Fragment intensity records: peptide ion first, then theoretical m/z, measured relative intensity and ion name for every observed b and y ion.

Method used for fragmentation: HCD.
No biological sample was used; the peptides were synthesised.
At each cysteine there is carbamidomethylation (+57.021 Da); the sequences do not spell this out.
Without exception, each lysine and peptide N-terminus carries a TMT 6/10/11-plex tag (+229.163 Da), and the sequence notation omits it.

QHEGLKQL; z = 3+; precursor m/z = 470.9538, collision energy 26
132.10	48	y1
248.15	222	b2++
260.16	127	y2
312.67	539	b3++
341.18	618	b4++
358.23	79	b1
394.27	16	y5++
397.72	286	b5++
458.79	111	y6++
495.29	508	b2
527.32	32	y7++
576.35	999	b6++
617.42	428	y3
624.33	79	b3
640.38	63	b7++
681.35	63	b4
730.50	95	y4
787.52	333	y5
916.57	48	y6

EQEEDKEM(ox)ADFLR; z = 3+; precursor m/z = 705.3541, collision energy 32
175.12	529	y1
288.20	30	y2
359.21	170	b1
435.27	999	y3
487.27	70	b2
550.30	30	y4
609.32	150	b6++
616.31	110	b3
621.34	70	y5
627.84	340	y8++
673.85	300	b7++
685.35	60	y9++
745.36	80	b4
747.36	50	b8++
749.87	40	y10++
768.37	30	y6
782.88	50	b9++
814.40	20	y11++
840.40	380	b10++
860.38	310	b5
878.42	30	y12++
913.93	100	b11++
970.47	100	b12++

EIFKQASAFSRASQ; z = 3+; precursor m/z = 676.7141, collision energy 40
147.08	280	y1
234.11	190	y2
359.21	999	b1
461.25	70	y4
472.30	460	b2
488.82	360	b4++
548.28	130	y5
552.84	400	b5++
588.36	300	b6++
619.37	300	b3
631.88	490	b7++
667.40	589	b8++
695.35	120	y6
705.39	120	y11++
740.93	240	b9++
766.38	180	y7
778.92	260	y12++
784.45	180	b10++
835.46	220	y13++
853.42	340	y8
862.50	60	b11++
924.45	350	y9
1052.51	260	y10
1409.77	50	y11

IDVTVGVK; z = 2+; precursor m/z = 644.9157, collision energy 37
343.25	280	b1
376.28	500	y1
458.28	999	b2
475.34	120	y2
532.37	619	y3
557.35	290	b3
631.43	270	y4
658.40	410	b4
732.48	350	y5
757.47	230	b5
814.49	280	b6
831.55	300	y6
913.56	160	b7
946.58	290	y7

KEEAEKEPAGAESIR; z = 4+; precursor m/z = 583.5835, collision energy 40
175.12	609	y1
288.20	50	y2
294.22	80	b1++
358.74	160	b2++
375.24	290	y3
400.72	30	y8++
423.26	230	b3++
458.78	90	b4++
468.29	100	b6+++
504.28	40	y4
511.30	410	b7+++
523.30	180	b5++
543.65	80	b8+++
567.33	160	b9+++
575.31	50	y5
586.34	380	b10+++
587.43	30	b1
610.02	270	b11+++
632.34	250	y6
643.87	120	y10++
653.03	320	b12+++
682.04	140	b13+++
701.93	30	b6++
703.37	190	y7
708.39	70	y11++
716.47	20	b2
719.74	170	b14+++
743.91	140	y12++
766.45	110	b7++
800.43	999	y8
808.43	100	y13++
845.51	60	b3
850.50	40	b9++
872.95	80	y14++
879.01	50	b10++
914.52	40	b11++
916.55	30	b4
929.47	150	y9
979.05	40	b12++
1022.56	40	b13++
1045.59	60	b5

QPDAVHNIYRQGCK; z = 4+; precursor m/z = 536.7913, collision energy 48
358.23	999	b1
376.28	170	y1
439.25	60	y5++
455.28	20	b2
496.26	50	b7++
520.78	50	y6++
536.31	50	y2
570.31	949	b3
577.32	100	y7++
593.33	110	y3
634.34	140	y8++
641.35	450	b4
702.87	40	y9++
721.39	70	y4
740.41	150	b5
1040.55	10	y6

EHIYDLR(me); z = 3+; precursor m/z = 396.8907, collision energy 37
189.13	220	y1
248.64	100	b2++
302.22	999	y2
359.21	829	b1
417.25	140	y3
496.27	579	b2
580.31	170	y4
609.36	20	b3
693.39	30	y5

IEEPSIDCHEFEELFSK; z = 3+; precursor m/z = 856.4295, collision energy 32
343.25	160	b1
376.28	300	y1
463.31	490	y2
472.30	100	b2
601.34	290	b3
610.38	649	y3
655.82	340	b9++
697.86	120	y9++
720.34	999	b10++
723.46	450	y4
777.88	200	y10++
785.42	100	b5
793.87	340	b11++
852.50	390	y5
858.39	480	b12++
898.51	150	b6
922.91	569	b13++
979.46	260	b14++
981.55	370	y6
983.97	100	y14++
1013.54	599	b7
1052.99	60	b15++
1128.61	519	y7
1173.57	360	b8
1257.66	270	y8
1394.72	40	y9

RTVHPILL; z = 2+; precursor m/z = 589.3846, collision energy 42
245.19	90	y2
362.23	829	b4++
386.27	90	b1
396.75	80	y7++
410.75	999	b5++
455.32	30	y4
467.30	320	b6++
487.32	60	b2
523.84	40	b7++
586.39	140	b3
723.45	569	b4

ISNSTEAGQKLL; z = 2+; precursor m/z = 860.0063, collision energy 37
343.25	999	b1
430.29	278	b2
544.33	222	b3
602.44	278	y3
631.36	278	b4
730.50	111	y4
732.41	166	b5
737.92	999	b10++
787.52	333	y5
794.46	611	b11++
858.56	389	y6
861.45	444	b6
932.49	222	b7
989.51	111	b8
1088.65	166	y8
1117.57	222	b9
1175.68	111	y9
1289.73	111	y10
1376.76	278	y11

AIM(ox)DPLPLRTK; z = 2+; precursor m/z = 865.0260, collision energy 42
301.21	569	b1
376.28	130	y1
414.29	240	b2
422.28	70	y5++
477.32	140	y2
478.83	10	y6++
527.35	509	y7++
633.42	30	y3
676.35	50	b4
843.56	100	y5
956.65	20	y6
1053.70	999	y7
1168.73	20	y8

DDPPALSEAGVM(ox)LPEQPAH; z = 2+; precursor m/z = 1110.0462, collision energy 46
156.08	559	y1
227.11	140	y2
324.17	180	y3
345.20	240	b1
460.22	999	b2
557.28	90	b3
654.33	10	b4
678.32	30	y6
725.37	160	b5
838.45	70	b6
925.48	30	b7
1054.53	30	b8
1125.56	20	b9
1182.58	50	b10
1281.65	20	b11

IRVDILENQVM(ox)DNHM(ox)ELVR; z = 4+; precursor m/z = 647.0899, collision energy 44
175.12	340	y1
250.18	90	b2++
274.19	70	y2
343.25	60	b1
357.23	999	b4++
387.27	150	y3
400.71	20	y6++
413.77	190	b5++
470.31	260	b6++
499.36	30	b2
516.31	180	y4
534.83	410	b7++
591.86	400	b8++
598.42	20	b3
655.89	260	b9++
663.35	40	y5
705.42	30	b10++
713.45	210	b4
826.53	80	b5
836.45	10	b12++
939.62	70	b6
1068.66	120	b7
1182.70	110	b8
1310.76	30	b9

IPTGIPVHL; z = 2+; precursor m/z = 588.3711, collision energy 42
269.16	999	y2
343.25	939	b1
368.23	30	y3
440.31	20	b2
465.28	100	y4
541.35	50	b3
598.38	519	b4
711.46	490	b5
808.51	50	b6
907.58	60	b7